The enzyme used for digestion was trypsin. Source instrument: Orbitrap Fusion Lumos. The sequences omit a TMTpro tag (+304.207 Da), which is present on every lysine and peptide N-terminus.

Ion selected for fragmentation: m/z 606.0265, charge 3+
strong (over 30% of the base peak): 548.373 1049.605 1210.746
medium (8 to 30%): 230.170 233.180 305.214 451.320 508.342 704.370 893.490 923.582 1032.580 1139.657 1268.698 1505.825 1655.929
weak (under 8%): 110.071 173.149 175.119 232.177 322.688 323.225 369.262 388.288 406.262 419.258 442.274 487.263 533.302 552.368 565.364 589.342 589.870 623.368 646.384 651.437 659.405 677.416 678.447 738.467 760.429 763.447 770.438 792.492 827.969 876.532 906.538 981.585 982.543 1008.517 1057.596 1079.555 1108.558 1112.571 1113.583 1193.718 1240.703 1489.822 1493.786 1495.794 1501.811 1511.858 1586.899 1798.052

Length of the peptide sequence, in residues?
8 residues.

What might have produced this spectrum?
KADSEEPK (confidence 99%)

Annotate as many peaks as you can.
cleaved tag = 305.21, b1^2 = 369.26, y1 = 451.32, y2 = 548.37, y3-18 = 659.41, y3 = 677.42, y5 = 893.49, b3 = 923.58, y6 = 1008.52, y7 = 1079.56, b5 = 1139.66, a6 = 1240.70, b6 = 1268.70

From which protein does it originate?
Nuclear pore complex protein Nup153 (Nup153, E9Q3G8), residues 1110 to 1117.

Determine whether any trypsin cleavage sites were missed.
The chain stayed uncut after K1, which makes 1.